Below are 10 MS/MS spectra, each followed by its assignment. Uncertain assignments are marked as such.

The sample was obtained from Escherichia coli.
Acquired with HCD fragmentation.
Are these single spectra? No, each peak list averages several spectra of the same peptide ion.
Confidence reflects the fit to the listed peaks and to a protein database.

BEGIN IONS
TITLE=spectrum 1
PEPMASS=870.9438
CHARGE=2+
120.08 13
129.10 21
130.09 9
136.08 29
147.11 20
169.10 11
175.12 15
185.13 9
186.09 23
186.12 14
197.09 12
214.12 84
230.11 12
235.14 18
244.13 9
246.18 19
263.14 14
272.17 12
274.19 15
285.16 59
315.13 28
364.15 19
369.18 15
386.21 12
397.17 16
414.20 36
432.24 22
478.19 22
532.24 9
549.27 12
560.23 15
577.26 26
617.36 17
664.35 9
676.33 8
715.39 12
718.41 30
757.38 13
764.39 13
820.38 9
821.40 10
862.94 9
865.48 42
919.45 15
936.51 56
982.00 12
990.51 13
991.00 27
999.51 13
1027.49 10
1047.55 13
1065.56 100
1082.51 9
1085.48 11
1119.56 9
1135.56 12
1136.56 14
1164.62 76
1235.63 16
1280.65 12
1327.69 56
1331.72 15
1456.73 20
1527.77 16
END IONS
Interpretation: VNAEYVEAFTKGEVKG (99%)
Modified residues: none
Organism: Escherichia coli
Assignments: y4 = 432.24 | y6 = 617.36 | y7 = 718.41 | y8 = 865.48 | y9 = 936.51 | y10 = 1065.56 | y11 = 1164.62 | y12 = 1327.69 | y12++ = 664.35 | y13 = 1456.73 | y14 = 1527.77 | y14++ = 764.39 | y15++ = 821.40 | b2 = 214.12 | b3 = 285.16 | b4 = 414.20 | b5 = 577.26 | b6 = 676.33 | y10-H2O = 1047.55 | b2-NH3 = 197.09 | b4-NH3 = 397.17 | b5-NH3 = 560.23 | a2 = 186.12 | a4 = 386.21 | a5 = 549.27 | internal NA = 186.09 | internal YV-CO = 235.14 | internal YV = 263.14 | internal NAE = 315.13 | internal AEY = 364.15 | internal NAEY = 478.19 | F immonium = 120.08 | Y immonium = 136.08

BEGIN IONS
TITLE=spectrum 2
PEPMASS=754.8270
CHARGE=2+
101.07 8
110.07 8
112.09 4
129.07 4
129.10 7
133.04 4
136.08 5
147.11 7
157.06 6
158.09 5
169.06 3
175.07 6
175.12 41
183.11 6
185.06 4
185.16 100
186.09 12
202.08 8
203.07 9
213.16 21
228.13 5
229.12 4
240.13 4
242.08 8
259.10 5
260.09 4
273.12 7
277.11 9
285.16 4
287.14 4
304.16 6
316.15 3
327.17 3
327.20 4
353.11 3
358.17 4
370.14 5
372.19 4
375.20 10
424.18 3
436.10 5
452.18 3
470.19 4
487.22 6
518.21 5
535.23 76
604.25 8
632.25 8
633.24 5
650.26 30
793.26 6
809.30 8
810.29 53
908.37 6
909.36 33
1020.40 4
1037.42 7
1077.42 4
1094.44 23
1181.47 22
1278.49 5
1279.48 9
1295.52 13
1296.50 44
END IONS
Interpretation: VIN(+0.98)SGQVC(+57.02)N(+0.98)C(+57.02)AER (99%)
Modified residues: deamidation on N3, carbamidomethylation on C8, deamidation on N9 and carbamidomethylation on C10
Organism: Escherichia coli
Assignments: y1 = 175.12 | y2 = 304.16 | y3 = 375.20 | y4 = 535.23 | y5 = 650.26 | y6 = 810.29 | y7 = 909.36 | y8 = 1037.42 | y9 = 1094.44 | y10 = 1181.47 | y11 = 1296.50 | b2 = 213.16 | y1-NH3 = 158.09 | y2-NH3 = 287.14 | y3-NH3 = 358.17 | y4-NH3 = 518.21 | y5-H2O = 632.25 | y5-NH3 = 633.24 | y6-NH3 = 793.26 | y8-NH3 = 1020.40 | y9-NH3 = 1077.42 | y11-H2O = 1278.49 | y11-NH3 = 1279.48 | a2 = 185.16 | internal N(+0.98)S-CO = 175.07 | internal N(+0.98)S-H2O = 185.06 | internal GQ = 186.09 | internal N(+0.98)S = 203.07 | internal QV = 228.13 | internal IN(+0.98) = 229.12 | internal N(+0.98)SG-H2O = 242.08 | internal N(+0.98)SG = 260.09 | internal SGQ = 273.12 | internal GQV = 285.16 | internal IN(+0.98)S = 316.15 | internal SGQV = 372.19 | internal C(+57.02)N(+0.98)C(+57.02) = 436.10 | Q immonium = 101.07 | R-NH3 immonium = 112.09 | C(cam) immonium = 133.04

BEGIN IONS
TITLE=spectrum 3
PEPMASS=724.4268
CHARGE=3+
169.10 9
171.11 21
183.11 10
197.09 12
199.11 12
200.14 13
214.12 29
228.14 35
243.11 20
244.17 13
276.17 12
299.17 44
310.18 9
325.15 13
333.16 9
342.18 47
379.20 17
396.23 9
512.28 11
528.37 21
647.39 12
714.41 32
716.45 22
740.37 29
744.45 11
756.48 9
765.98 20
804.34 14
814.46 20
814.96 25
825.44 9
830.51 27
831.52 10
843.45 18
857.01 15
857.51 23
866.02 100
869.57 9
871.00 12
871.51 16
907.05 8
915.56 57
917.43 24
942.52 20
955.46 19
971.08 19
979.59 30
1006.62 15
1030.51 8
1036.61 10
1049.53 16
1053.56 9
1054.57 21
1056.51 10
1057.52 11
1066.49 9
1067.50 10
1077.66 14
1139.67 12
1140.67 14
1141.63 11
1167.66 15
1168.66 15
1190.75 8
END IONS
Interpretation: VNQVAEVLQLAHLLDRKPK (99%)
Modified residues: none
Organism: Escherichia coli
Assignments: y2 = 244.17 | y4 = 528.37 | y6 = 756.48 | y7 = 869.57 | y8 = 1006.62 | y9 = 1077.66 | y10 = 1190.75 | y12++ = 716.45 | y13++ = 765.98 | y14++ = 830.51 | y15++ = 866.02 | y16++ = 915.56 | y17++ = 979.59 | y18++ = 1036.61 | b2 = 214.12 | b3 = 342.18 | y15-H2O++ = 857.01 | y15-NH3++ = 857.51 | y16-NH3++ = 907.05 | y17-NH3++ = 971.08 | b2-NH3 = 197.09 | b3-NH3 = 325.15 | internal VA = 171.11 | internal QV-CO = 200.14 | internal QV = 228.14 | internal NQ = 243.11 | internal QVA = 299.17

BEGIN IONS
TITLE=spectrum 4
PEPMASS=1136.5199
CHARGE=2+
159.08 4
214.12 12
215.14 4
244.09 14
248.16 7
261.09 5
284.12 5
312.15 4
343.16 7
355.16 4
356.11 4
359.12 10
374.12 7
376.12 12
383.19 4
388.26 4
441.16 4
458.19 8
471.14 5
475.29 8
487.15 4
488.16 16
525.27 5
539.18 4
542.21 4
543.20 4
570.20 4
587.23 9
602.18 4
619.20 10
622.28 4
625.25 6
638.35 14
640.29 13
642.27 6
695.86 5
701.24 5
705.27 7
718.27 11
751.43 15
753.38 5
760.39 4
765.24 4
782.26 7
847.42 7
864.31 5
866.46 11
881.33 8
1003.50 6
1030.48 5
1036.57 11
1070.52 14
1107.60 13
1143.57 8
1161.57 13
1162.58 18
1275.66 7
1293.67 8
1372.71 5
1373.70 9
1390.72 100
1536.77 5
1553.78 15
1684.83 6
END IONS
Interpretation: VN(+0.98)EDEMYPGEAGIDIYNLTK (99%)
Modified residues: deamidation on N2
Organism: Escherichia coli
Assignments: y2 = 248.16 | y4 = 475.29 | y5 = 638.35 | y6 = 751.43 | y7 = 866.46 | y9 = 1036.57 | y10 = 1107.60 | y12 = 1293.67 | y13 = 1390.72 | y13++ = 695.86 | y14 = 1553.78 | y15 = 1684.83 | y12-H2O = 1275.66 | y13-H2O = 1372.71 | y13-NH3 = 1373.70 | y14-NH3 = 1536.77 | b4-H2O = 441.16 | b5-H2O = 570.20 | b6-H2O = 701.24 | b7-H2O = 864.31 | internal LT = 215.14 | internal EM = 261.09 | internal PGE = 284.12 | internal PGEA = 355.16 | internal EDE-H2O = 356.11 | internal EDE = 374.12 | internal DEM = 376.12 | internal PGEAGI = 525.27 | internal DEMY = 539.18

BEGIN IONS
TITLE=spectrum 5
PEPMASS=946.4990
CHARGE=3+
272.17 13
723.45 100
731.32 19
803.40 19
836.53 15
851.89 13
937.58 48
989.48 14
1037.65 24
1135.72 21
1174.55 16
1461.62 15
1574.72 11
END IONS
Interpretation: VGMTEEQARESGADIQVVTLPVAAIPR (90%)
Modified residues: none
Organism: Escherichia coli
Assignments: y2 = 272.17 | y7 = 723.45 | y8 = 836.53 | y9 = 937.58 | y11 = 1135.72 | b14 = 1461.62 | b14++ = 731.32 | b15 = 1574.72 | b16++ = 851.89

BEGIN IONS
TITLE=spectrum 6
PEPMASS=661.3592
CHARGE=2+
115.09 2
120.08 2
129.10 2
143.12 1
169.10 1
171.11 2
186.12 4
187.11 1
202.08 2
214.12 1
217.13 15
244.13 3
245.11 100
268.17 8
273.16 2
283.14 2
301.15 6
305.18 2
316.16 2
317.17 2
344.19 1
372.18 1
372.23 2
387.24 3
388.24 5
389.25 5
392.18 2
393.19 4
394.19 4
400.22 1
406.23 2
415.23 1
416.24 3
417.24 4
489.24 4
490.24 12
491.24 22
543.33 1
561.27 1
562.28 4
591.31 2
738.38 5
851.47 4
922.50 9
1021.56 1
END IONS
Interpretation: VSNVAIFNATTGK (99%)
Modified residues: none
Assignments: y3 = 305.18 | y4 = 406.23 | y6 = 591.31 | y7 = 738.38 | y8 = 851.47 | y9 = 922.50 | y10 = 1021.56 | b2 = 187.11 | b3 = 301.15 | b4 = 400.22 | y1-H2O = 129.10 | y2-H2O = 186.12 | b2-H2O = 169.10 | b3-H2O = 283.14 | a3 = 273.16 | a4 = 372.23 | F immonium = 120.08

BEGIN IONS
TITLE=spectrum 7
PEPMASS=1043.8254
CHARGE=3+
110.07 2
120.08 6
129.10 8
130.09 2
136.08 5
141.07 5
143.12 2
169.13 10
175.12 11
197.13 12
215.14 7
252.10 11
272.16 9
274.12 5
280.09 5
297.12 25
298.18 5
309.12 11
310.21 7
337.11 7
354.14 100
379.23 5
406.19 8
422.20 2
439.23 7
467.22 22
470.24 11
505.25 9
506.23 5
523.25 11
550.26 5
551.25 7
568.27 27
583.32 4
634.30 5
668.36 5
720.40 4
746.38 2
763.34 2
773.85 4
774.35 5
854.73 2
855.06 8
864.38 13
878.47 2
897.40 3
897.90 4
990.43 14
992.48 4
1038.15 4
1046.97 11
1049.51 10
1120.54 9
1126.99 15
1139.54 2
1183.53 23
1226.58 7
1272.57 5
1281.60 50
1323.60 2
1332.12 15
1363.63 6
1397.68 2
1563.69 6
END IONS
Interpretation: VGDSPLVGAGC(+57.02)YAN(+0.98)NASVAVSC(+57.02)TGTGEVFIR (35%) / VGDSPLVGAGC(+57.02)YANN(+0.98)ASVAVSC(+57.02)TGTGEVFIR (25%) / none of these (40%)
Assignments under the best match: y1 = 175.12 | y6 = 720.40 | y8 = 878.47 | y10 = 1139.54 | y11 = 1226.58 | b7 = 668.36 | y25-NH3++ = 1272.57 | a2 = 129.10 | precursor-NH3+++ = 1038.15 | F immonium = 120.08 | Y immonium = 136.08

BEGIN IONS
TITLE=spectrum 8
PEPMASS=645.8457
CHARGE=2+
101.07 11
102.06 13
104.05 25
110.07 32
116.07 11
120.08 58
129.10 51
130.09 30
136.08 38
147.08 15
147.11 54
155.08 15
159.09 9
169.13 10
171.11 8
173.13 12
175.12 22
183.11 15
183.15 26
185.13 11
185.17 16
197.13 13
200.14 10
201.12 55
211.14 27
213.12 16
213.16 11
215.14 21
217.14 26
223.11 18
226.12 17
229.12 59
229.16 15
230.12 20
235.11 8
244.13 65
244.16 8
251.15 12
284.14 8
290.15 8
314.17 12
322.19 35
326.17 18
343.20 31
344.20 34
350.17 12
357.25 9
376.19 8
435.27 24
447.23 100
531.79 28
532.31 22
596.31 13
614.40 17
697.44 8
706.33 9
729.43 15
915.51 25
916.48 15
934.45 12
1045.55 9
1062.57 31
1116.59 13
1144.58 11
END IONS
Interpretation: VEFWDRTPLK (99%)
Modified residues: none
Organism: Escherichia coli
Assignments: y1 = 147.11 | y3 = 357.25 | y5 = 614.40 | y6 = 729.43 | y7 = 915.51 | y8 = 1062.57 | y8++ = 531.79 | y9++ = 596.31 | b2 = 229.12 | b3 = 376.19 | b7 = 934.45 | b9 = 1144.58 | y1-H2O = 129.10 | y1-NH3 = 130.09 | y8-NH3 = 1045.55 | a2 = 201.12 | a9 = 1116.59 | E immonium = 102.06 | F immonium = 120.08 | W immonium = 159.09

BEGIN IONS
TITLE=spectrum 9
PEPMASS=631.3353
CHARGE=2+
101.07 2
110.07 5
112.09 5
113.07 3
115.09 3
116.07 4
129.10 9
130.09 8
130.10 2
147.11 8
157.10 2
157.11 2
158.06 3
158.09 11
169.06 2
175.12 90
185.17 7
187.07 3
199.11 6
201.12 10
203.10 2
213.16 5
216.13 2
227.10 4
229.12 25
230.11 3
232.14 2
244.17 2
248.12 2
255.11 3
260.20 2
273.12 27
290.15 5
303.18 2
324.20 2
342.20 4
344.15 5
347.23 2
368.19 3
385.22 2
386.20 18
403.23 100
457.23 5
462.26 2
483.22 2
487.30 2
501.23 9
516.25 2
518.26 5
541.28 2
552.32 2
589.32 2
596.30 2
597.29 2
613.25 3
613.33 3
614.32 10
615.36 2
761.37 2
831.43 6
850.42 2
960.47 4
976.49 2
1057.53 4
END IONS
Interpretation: VLAQASTEN(+0.98)TVK (90%)
Modified residues: deamidation on N9
Organism: Escherichia coli
Assignments: y1 = 147.11 | y3 = 347.23 | y4 = 462.26 | y8 = 850.42 | b2 = 213.16 | y1-H2O = 129.10 | y1-NH3 = 130.09 | y7-H2O = 761.37 | y9-H2O = 960.47 | b6-H2O = 552.32 | a2 = 185.17 | Q immonium = 101.07

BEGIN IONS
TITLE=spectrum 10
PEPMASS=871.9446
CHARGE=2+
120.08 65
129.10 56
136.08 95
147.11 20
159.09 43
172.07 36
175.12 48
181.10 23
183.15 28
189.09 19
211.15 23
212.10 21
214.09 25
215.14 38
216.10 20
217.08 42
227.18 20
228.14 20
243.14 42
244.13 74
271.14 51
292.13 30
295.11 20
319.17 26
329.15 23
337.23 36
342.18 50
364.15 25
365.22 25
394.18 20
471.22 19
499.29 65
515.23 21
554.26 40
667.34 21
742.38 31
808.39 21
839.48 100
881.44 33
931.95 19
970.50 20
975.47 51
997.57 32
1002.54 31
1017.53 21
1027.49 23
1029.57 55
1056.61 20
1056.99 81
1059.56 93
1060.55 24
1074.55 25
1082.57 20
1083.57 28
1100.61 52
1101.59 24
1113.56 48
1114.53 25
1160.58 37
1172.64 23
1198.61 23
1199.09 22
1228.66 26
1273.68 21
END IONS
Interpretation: VDNWQAGLENALISGR (90%)
Modified residues: none
Assignments: y1 = 175.12 | y3 = 319.17 | y10 = 1029.57 | y11 = 1100.61 | y12 = 1228.66 | b3 = 329.15 | b4 = 515.23 | W immonium = 159.09